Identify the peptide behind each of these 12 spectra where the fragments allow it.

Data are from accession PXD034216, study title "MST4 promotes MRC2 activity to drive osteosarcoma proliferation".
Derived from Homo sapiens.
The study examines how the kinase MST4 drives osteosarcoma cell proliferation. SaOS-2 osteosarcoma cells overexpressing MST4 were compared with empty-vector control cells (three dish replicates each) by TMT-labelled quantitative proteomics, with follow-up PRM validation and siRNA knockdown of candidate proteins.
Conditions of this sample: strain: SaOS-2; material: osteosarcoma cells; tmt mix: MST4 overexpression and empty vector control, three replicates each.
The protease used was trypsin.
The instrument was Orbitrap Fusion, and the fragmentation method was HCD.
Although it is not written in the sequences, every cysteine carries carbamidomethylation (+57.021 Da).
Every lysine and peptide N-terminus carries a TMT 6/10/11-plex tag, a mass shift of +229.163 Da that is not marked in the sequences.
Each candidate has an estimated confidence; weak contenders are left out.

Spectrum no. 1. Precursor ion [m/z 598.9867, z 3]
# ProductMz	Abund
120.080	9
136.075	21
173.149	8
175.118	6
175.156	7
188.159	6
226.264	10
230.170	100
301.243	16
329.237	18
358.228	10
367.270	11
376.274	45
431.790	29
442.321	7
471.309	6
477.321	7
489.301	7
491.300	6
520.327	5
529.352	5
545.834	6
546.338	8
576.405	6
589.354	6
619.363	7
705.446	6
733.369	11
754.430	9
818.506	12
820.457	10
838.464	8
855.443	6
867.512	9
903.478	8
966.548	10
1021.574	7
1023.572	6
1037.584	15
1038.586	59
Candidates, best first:
1. CLTEVALCQDK: probable
Peak annotations: 376.274 y1, 491.300 y2, 619.363 y3, 733.369 b4, 903.478 b6, 230.170 tag ion

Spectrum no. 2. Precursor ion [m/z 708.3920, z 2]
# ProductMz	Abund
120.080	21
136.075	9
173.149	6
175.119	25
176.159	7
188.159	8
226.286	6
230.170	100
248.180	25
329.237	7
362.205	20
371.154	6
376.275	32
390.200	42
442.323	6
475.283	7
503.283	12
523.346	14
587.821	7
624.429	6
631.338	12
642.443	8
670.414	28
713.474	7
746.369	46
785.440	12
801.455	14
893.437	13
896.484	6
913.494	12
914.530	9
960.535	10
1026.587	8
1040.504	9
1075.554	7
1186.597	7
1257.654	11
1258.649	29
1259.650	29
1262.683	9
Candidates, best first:
1. CIQDFFK: secure
Peak annotations: 376.275 y1, 523.346 y2, 670.414 y3, 785.440 y4, 913.494 y5, 1026.587 y6, 390.200 b1, 503.283 b2, 631.338 b3, 746.369 b4, 893.437 b5, 1040.504 b6, 362.205 a1, 475.283 a2, 120.080 Imm-F, 230.170 tag ion

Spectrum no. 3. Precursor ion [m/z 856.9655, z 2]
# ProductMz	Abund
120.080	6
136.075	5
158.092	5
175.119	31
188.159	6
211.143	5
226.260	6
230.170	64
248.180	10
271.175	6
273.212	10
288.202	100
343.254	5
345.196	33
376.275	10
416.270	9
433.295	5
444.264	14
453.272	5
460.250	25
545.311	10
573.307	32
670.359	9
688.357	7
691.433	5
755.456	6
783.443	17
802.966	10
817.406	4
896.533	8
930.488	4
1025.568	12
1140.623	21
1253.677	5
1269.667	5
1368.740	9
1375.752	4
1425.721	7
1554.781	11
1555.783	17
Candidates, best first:
1. DVEPLLEIDGDIR: secure
Peak annotations: 175.119 y1, 288.202 y2, 460.250 y4, 688.357 y6, 817.406 y7, 930.488 y8, 1140.623 y10, 1269.667 y11, 1368.740 y12, 345.196 b1, 444.264 b2, 573.307 b3, 670.359 b4, 783.443 b5, 896.533 b6, 1025.568 b7, 1253.677 b9, 1425.721 b11, 158.092 y1-NH3, 271.175 y2-NH3, 416.270 a2, 545.311 a3, 211.143 int(PL), 453.272 int(EPLL), 230.170 tag ion

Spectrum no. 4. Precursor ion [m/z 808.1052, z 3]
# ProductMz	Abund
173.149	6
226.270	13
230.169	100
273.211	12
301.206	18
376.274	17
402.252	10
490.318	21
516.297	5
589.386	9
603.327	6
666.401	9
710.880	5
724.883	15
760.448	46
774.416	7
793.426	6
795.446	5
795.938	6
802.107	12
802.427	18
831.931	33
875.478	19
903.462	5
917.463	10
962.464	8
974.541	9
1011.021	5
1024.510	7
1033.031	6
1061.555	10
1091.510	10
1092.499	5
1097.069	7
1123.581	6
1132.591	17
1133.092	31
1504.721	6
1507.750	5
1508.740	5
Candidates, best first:
1. ATNSTEEEKVDGNVNK: secure
Peak annotations: 376.274 y1, 490.318 y2, 589.386 y3, 760.448 y5, 875.478 y6, 974.541 y7, 666.401 y8++, 795.446 y10++, 1011.021 y14++, 1061.555 y15++, 301.206 b1, 402.252 b2, 516.297 b3, 603.327 b4, 962.464 b7, 1091.510 b8, 724.883 b9++, 774.416 b10++, 831.931 b11++, 917.463 b13++, 273.211 a1, 802.107 p-H2O+++, 802.427 p-NH3+++, 230.169 tag ion

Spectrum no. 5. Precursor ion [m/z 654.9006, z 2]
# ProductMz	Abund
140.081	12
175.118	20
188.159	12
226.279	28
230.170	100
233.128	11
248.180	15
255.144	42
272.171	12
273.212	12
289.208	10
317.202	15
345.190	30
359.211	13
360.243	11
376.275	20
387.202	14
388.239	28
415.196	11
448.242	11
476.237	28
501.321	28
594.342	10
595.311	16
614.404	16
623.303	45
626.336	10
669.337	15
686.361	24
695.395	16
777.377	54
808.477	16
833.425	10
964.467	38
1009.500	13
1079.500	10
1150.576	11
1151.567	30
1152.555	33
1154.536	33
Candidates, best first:
1. SAILTSMK: secure
Peak annotations: 376.275 y1, 594.342 y3, 695.395 y4, 808.477 y5, 317.202 b1, 388.239 b2, 501.321 b3, 614.404 b4, 289.208 a1, 360.243 a2, 230.170 tag ion

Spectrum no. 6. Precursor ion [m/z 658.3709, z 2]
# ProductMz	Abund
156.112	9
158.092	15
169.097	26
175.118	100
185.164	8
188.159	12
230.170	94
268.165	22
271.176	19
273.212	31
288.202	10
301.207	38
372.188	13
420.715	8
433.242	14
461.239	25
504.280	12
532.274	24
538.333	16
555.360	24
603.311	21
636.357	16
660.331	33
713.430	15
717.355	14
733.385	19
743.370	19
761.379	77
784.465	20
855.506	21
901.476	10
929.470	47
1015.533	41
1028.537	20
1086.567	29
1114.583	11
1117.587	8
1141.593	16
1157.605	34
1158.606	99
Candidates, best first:
1. ACAAGTPAVIR: secure
Peak annotations: 175.118 y1, 288.202 y2, 555.360 y5, 713.430 y7, 784.465 y8, 855.506 y9, 1015.533 y10, 301.207 b1, 461.239 b2, 532.274 b3, 603.311 b4, 660.331 b5, 761.379 b6, 929.470 b8, 1028.537 b9, 158.092 y1-NH3, 271.176 y2-NH3, 538.333 y5-NH3, 743.370 b6-H2O, 273.212 a1, 433.242 a2, 504.280 a3, 733.385 a6, 901.476 a8, 169.097 int(PA), 268.165 int(PAV), 230.170 tag ion

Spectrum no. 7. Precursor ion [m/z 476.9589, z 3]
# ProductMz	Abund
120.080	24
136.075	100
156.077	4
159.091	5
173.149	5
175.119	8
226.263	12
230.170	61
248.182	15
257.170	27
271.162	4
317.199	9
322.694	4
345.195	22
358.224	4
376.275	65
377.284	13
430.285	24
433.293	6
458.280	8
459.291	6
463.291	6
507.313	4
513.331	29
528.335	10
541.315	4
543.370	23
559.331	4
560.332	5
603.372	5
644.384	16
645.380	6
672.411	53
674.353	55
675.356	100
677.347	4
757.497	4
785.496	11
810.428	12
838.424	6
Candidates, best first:
1. SILEIMHK: secure
Peak annotations: 376.275 y1, 513.331 y2, 257.170 y2++, 322.694 y3++, 317.199 b1, 430.285 b2, 543.370 b3, 672.411 b4, 785.496 b5, 757.497 a5, 230.170 tag ion

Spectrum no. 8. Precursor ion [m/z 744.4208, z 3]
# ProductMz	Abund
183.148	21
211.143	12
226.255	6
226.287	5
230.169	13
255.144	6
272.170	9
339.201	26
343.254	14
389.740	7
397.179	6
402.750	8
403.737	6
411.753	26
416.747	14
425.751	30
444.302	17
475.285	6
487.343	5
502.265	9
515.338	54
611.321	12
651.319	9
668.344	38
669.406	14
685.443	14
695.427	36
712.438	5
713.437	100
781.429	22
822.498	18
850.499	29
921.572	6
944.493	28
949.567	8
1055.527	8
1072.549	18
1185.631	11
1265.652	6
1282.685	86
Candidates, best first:
1. ITAPTHVPLQYIGPNQPR: secure
Peak annotations: 272.170 y2, 611.321 y5, 668.344 y6, 781.429 y7, 944.493 y8, 1072.549 y9, 1185.631 y10, 1282.685 y11, 343.254 b1, 444.302 b2, 515.338 b3, 713.437 b5, 850.499 b6, 425.751 b6++, 949.567 b7, 475.285 b7++, 255.144 y2-NH3, 651.319 y6-NH3, 1055.527 y9-NH3, 1265.652 y11-NH3, 695.427 b5-H2O, 416.747 b6-H2O++, 487.343 a3, 685.443 a5, 822.498 a6, 921.572 a7, 183.148 int(PL-CO), 211.143 int(PL), 339.201 int(PLQ), 397.179 int(GPNQ), 502.265 int(PLQY), 230.169 tag ion

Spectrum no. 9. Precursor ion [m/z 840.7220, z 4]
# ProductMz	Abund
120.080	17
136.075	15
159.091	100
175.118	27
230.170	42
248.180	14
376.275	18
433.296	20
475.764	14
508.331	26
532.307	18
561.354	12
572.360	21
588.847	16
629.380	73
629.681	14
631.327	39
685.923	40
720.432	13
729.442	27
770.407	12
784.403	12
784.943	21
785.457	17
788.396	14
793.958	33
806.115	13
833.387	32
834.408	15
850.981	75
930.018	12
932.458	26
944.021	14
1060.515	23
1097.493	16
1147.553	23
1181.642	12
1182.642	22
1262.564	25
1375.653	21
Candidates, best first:
1. EVLHNQLLLQTQLVDQLQQQEAQGK: probable
Peak annotations: 376.275 y1, 433.296 y2, 561.354 y3, 475.764 b6++, 532.307 b7++, 588.847 b8++, 230.170 tag ion

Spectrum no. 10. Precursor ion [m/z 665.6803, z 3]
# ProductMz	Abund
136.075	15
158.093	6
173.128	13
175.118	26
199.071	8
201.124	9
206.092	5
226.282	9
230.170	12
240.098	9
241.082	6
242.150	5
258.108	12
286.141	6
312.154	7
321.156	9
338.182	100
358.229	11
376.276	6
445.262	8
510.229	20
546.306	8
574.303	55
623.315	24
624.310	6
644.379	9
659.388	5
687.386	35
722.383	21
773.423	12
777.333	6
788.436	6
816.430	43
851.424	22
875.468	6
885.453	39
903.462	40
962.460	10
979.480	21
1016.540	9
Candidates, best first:
1. QSELESIQEVLGDYR: secure
Peak annotations: 175.118 y1, 338.182 y2, 510.229 y4, 623.315 y5, 722.383 y6, 851.424 y7, 979.480 y8, 358.229 b1, 445.262 b2, 574.303 b3, 687.386 b4, 816.430 b5, 903.462 b6, 1016.540 b7, 158.093 y1-NH3, 321.156 y2-NH3, 962.460 y8-NH3, 885.453 b6-H2O, 546.306 a3, 659.388 a4, 788.436 a5, 875.468 a6, 173.128 int(SI-CO), 201.124 int(SI), 240.098 int(QE-H2O), 242.150 int(IQ), 258.108 int(QE), 286.141 int(LGD), 136.075 Imm-Y, 230.170 tag ion

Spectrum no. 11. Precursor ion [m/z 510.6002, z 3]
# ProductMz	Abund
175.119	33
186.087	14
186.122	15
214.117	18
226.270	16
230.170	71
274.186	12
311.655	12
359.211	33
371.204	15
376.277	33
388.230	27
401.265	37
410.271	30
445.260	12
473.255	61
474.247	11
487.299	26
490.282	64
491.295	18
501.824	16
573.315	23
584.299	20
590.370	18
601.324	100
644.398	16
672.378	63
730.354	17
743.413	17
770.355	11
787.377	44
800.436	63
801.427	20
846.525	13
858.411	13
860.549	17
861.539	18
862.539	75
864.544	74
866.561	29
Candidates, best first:
1. ENQEGAANVNVR: secure
Peak annotations: 175.119 y1, 274.186 y2, 388.230 y3, 487.299 y4, 672.378 y6, 743.413 y7, 800.436 y8, 359.211 b1, 473.255 b2, 730.354 b4, 787.377 b5, 858.411 b6, 371.204 y3-NH3, 770.355 b5-NH3, 445.260 a2, 573.315 a3, 186.087 int(AN), 186.122 int(NV-CO), 214.117 int(NV), 230.170 tag ion

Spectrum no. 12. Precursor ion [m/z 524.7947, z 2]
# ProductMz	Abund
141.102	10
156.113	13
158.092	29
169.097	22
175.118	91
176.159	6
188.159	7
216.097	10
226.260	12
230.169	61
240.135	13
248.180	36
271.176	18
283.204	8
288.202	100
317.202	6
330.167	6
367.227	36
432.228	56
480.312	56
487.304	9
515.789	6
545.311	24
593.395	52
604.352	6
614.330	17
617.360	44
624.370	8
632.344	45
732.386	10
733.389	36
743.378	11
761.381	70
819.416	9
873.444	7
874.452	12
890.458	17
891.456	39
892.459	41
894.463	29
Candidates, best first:
1. SDLSELR: uncertain
2. SDLSEIR: uncertain
Peak annotations for the leading candidate: 175.118 y1, 288.202 y2, 617.360 y5, 732.386 y6, 317.202 b1, 432.228 b2, 545.311 b3, 632.344 b4, 761.381 b5, 158.092 y1-NH3, 271.176 y2-NH3, 614.330 b4-H2O, 743.378 b5-H2O, 604.352 a4, 733.389 a5, 515.789 p-H2O++, 330.167 int(LSE), 230.169 tag ion